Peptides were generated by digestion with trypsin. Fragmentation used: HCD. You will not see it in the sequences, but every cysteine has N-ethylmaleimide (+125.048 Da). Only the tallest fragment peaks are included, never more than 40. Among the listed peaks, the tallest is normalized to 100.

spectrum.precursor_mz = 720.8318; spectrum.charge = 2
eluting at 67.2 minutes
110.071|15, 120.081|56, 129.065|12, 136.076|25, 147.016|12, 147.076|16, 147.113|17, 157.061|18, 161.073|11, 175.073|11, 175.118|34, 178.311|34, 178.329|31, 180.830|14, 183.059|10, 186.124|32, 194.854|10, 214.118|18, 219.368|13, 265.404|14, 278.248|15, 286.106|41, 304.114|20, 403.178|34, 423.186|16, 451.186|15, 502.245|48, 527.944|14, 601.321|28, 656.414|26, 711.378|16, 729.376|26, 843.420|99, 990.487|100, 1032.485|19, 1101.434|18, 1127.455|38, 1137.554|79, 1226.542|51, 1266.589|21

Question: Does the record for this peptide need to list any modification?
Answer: No.

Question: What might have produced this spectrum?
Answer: SSEFFNQVVCR
Est. probability: 99%

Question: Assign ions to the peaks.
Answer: 120.081 [F immonium] | 147.076 [a2] | 157.061 [b2-H2O] | 175.073 [b2] | 175.118 [y1] | 286.106 [b3-H2O] | 304.114 [b3] | 403.178 [y2] | 451.186 [b4] | 502.245 [y3] | 601.321 [y4] | 729.376 [y5] | 843.420 [y6] | 990.487 [y7] | 1137.554 [y8] | 1266.589 [y9]